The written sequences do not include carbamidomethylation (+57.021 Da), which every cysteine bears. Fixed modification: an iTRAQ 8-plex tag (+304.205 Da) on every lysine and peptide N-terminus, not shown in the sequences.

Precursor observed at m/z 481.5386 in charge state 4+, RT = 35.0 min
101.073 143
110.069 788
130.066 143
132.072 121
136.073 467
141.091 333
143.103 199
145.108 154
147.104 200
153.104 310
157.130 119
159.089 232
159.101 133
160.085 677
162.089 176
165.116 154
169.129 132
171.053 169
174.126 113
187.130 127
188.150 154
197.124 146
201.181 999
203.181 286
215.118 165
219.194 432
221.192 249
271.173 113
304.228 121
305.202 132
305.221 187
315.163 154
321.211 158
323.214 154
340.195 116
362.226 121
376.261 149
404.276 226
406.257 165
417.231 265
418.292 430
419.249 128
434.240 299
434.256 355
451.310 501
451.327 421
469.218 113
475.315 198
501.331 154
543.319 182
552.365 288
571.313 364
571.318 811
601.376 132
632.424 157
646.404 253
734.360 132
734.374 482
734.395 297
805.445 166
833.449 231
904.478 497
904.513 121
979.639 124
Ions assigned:
451.310: y1
552.365: y2
434.256: b1
571.313: b2
734.374: b3
833.449: b4
417.231: b4++
904.478: b5
501.331: y6-H2O++
406.257: a1
543.319: a2
805.445: a4
110.069: immonium H
Matches:
1. EHYVAIQLLTK: 0.90
Mods: only the fixed ones
Precursor mass error: -10.3 ppm
Intensity explained: 27%
Protein: A-kinase anchor protein 9 (Akap9, Q70FJ1)
Location: 2760-2770
Species: Mus musculus
Precursor neutral mass: 1922.125 Da
Order taken from the database: I6-L9

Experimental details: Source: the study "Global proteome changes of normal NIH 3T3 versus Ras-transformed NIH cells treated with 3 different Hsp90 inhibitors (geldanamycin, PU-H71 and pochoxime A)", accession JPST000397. Biological source: Mus musculus. The protease used was trypsin. Spectrometer: TripleTOF 5600.